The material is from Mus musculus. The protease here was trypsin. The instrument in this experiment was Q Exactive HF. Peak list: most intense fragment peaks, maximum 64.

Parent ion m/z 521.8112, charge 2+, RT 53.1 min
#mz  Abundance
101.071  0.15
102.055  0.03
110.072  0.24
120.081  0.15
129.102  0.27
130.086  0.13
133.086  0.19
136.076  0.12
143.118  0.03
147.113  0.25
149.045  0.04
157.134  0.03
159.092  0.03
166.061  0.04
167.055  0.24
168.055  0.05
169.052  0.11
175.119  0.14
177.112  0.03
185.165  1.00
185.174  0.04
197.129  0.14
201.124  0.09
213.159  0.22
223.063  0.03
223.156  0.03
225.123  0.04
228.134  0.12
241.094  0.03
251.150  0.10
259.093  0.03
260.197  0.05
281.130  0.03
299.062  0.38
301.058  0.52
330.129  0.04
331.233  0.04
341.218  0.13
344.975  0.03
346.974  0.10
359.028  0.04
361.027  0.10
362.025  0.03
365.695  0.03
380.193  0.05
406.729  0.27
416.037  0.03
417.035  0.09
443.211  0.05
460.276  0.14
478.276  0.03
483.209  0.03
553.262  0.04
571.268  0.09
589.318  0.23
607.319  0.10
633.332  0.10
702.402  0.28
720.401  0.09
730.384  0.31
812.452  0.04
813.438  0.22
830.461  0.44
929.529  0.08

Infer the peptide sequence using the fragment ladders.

The neutral mass is 1041.608 Da for the 2+ precursor at m/z 521.8112.

The y ladder begins at 19.018 (water plus a proton) and is read from the C-terminus:
y1 147.113: +128.095 = K
y2 260.197: +113.084 = L/I
y3 331.233: +71.036 = A
y4 460.276: +129.043 = E
y5 589.318: +129.042 = E
y6 702.402: +113.084 = L/I
y7 830.461: +128.059 = Q
y8 929.529: +99.068 = V
Delta mass, final y ion to intact peptide (MH+): 113.09 = L/I

b series from the N-terminal end, starting value H+ (1.007):
b2 213.159: +212.152 = a gap that could be L/I + V
b3 341.218: +128.059 = Q

For the matched peptide, LVQIEEAIK, the calculated mass is 1041.607 Da. These steps cannot tell L from I.

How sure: secure, 99%
Marked peaks: {"185.165": "a2", "830.461": "y7", "702.402": "y6", "406.729": "y7-18^2+", "129.102": "y1-18", "147.113": "y1", "589.318": "y5", "813.438": "y7-17", "213.159": "b2", "101.071": "imm(Q)", "460.276": "y4", "130.086": "y1-17", "341.218": "b3", "228.134": "internal-VQ", "929.529": "y8", "260.197": "y2", "443.211": "internal-IEEA", "330.129": "internal-EEA", "812.452": "y7-18", "331.233": "y3", "259.093": "internal-EE", "102.055": "imm(E)"}